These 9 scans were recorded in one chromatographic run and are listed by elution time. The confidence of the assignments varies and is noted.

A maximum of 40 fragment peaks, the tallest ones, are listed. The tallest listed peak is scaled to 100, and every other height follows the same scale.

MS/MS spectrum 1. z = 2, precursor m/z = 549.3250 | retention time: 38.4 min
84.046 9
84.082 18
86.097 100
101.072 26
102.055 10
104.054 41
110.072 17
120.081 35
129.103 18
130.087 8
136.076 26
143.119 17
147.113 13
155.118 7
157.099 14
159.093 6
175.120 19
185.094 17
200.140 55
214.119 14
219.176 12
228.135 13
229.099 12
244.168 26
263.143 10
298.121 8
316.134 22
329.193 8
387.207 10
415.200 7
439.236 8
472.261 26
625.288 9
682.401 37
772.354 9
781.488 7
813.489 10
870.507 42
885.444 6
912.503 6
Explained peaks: 175.120 y1 +R, 813.489 y7, 870.507 y8 +G, 228.135 b2 +(cam)-AV, 101.072 a1, 200.140 a2, 86.097 Imm-L/I
Assignment: (cam)-AVGPSLDLLR
P(correct): 30%
Other candidates: n/a

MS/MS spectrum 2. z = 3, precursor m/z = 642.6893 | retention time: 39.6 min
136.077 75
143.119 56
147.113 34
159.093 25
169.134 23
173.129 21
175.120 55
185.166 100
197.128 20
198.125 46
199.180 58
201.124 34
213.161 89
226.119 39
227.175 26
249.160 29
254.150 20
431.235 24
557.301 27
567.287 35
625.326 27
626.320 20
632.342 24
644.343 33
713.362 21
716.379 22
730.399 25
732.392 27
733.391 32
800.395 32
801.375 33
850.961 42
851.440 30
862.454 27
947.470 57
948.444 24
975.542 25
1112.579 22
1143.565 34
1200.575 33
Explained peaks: 147.113 y1 +K, 713.362 y6, 800.395 y7 +S, 947.470 y8 +F, 213.161 b2 +VI, 185.166 a2, 254.150 int GPV
Assignment: VIIISAEGPVFSSGH(cam)DLK
P(correct): 35%
Other candidates: n/a

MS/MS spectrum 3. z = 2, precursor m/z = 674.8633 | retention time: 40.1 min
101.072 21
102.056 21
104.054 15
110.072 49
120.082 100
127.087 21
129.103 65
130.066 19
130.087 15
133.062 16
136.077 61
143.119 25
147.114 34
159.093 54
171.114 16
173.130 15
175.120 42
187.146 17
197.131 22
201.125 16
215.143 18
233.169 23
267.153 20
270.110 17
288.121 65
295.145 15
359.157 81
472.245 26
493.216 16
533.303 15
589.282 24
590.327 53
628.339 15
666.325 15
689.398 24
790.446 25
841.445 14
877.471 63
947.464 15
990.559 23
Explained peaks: 175.120 y1 +R, 533.303 y5, 590.327 y6 +G, 689.398 y7 +V, 790.446 y8 +T, 877.471 y9 +S, 990.559 y10 +L, 288.121 b3 +(fo)-TSA, 359.157 b4 +A, 472.245 b5 +L, 270.110 b3-H2O, 102.056 a1
Assignment: (fo)-TSAALSTVGSAISR
P(correct): 90%
Other candidates: n/a
Calculated mass: 1347.6994 Da; Bonds covered: 8 of 13

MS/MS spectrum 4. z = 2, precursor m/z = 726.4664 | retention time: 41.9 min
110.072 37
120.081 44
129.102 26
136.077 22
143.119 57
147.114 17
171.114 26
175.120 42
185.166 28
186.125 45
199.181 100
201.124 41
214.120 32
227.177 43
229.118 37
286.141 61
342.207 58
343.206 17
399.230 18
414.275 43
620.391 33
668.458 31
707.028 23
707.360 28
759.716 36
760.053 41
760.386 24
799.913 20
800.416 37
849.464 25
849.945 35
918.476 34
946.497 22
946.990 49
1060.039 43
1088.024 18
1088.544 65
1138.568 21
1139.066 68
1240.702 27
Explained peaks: no assignments
Assignment: no confident match

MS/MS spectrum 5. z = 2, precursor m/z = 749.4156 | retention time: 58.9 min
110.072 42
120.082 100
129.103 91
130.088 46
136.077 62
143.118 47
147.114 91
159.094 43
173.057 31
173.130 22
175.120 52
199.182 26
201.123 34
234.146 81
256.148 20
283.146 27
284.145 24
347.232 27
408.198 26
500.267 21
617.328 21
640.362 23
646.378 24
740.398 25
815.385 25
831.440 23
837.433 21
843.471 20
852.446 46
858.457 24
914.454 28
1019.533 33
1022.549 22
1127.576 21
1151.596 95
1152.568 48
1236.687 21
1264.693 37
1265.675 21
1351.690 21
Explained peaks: 147.114 y1 +K, 234.146 y2 +S, 347.232 y3 +L, 646.378 y6 +LGE, 858.457 y8 +PD, 640.362 b5, 852.446 b7 +PD, 1022.549 b9 +LG, 1151.596 b10 +E, 1264.693 b11 +L, 129.103 y1-H2O, 130.088 y1-NH3, 1236.687 a11, 740.398 parent-H2O^2, 173.130 int LS-CO, 201.123 int LS, 159.094 Imm-W
Assignment: (fo)-LGWVRPDLGELSK
P(correct): 70%
Other candidates: n/a

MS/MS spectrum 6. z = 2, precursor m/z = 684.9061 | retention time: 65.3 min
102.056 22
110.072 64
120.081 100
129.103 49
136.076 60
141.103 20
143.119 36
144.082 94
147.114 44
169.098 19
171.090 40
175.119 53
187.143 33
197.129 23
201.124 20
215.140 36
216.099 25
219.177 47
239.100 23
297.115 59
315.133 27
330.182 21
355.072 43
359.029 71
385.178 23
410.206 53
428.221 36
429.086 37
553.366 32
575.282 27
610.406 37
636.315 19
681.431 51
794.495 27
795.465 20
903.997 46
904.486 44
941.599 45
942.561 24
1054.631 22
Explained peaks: 147.114 y1 +K, 553.366 y5, 610.406 y6 +G, 681.431 y7 +A, 941.599 y9 +FL, 315.133 b3 +(fo)-QGT, 428.221 b4 +I, 575.282 b5 +F, 129.103 y1-H2O, 297.115 b3-H2O, 410.206 b4-H2O, 120.081 Imm-F
Assignment: (fo)-QGTIFLAGPPLVK
P(correct): 90%
Other candidates: n/a
Calculated mass: 1367.7813 Da; Bonds covered: 7 of 12

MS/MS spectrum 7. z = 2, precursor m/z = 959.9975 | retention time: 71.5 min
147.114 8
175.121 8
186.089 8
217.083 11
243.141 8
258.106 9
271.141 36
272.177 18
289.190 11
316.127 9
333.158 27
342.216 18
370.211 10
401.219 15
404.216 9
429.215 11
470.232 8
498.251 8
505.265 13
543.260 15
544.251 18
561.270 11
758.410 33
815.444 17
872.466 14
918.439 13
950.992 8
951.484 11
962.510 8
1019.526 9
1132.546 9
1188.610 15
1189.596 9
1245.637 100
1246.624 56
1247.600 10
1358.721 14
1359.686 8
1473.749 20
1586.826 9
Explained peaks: 175.121 y1 +R, 272.177 y2 +P, 401.219 y3 +E, 815.444 y7, 962.510 y8 +F, 1245.637 y10 +PE(cam), 1358.721 y11 +L, 1473.749 y12 +D, 1586.826 y13 +I, 186.089 b2 +QG, 333.158 b3 +F, 561.270 b5 +ID, 316.127 b3-NH3, 429.215 b4-NH3, 543.260 b5-H2O, 544.251 b5-NH3, 950.992 parent-H2O^2, 951.484 parent-NH3^2
Assignment: QGFIDLPE(cam)FPFGLEPR
P(correct): 65%
Other candidates: n/a

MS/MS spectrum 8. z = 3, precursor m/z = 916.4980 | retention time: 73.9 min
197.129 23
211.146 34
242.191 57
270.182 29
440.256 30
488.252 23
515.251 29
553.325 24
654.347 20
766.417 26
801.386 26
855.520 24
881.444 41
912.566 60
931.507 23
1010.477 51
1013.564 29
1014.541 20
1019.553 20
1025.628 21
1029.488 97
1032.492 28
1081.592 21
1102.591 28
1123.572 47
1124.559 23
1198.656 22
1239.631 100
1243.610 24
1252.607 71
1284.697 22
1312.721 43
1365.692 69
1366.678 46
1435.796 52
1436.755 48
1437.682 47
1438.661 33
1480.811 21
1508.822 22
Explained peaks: 766.417 y6, 881.444 y7 +D, 1010.477 y8 +E, 1123.572 y9 +I, 1252.607 y10 +E, 1365.692 y11 +I, 1239.631 y21^2, 270.182 b2 +(cam)-VI, 1013.564 b9, 440.256 b4-H2O, 553.325 b5-H2O, 242.191 a2
Assignment: (cam)-VISTITNNIQQIIEIEDTFETLR
P(correct): 35%
Other candidates: n/a

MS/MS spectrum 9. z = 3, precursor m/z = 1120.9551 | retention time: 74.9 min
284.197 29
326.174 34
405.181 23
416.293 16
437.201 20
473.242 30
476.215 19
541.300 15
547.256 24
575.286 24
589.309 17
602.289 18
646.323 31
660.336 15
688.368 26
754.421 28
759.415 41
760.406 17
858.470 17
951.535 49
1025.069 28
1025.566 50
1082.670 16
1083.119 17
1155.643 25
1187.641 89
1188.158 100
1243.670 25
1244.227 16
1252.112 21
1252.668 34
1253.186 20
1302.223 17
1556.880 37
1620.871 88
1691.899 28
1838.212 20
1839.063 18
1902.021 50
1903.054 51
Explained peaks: 416.293 y4, 1620.871 y15, 951.535 y18^2 +PIA, 1025.069 y19^2 +F, 1187.641 y22^2 +PID, 284.197 b3 +IVA, 688.368 b7, 759.415 b8 +A, 858.470 b9 +V, 1243.670 y23-NH3^2, 405.181 int ASM(ox)V, 473.242 int PIDF, 1025.566 y19^2 isotope
Assignment: IVAFADAAVEPIDFPIAPVYAASM(ox)VLK(me)DVGLK
P(correct): 20%
Other candidates: IVAFADAAVEPIDFPIAPVYAASM(ox)VLKD(me)VGLK (confidence 5%)

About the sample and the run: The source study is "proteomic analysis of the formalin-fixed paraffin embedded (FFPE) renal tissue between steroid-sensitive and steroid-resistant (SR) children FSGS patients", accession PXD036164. The biological source of the sample is Homo sapiens. The sample: material: kidney biopsy, formalin-fixed paraffin-embedded; clinical group: focal segmental glomerulosclerosis (children). Digestion of the proteins employed trypsin. Setup: Q Exactive HF, HCD.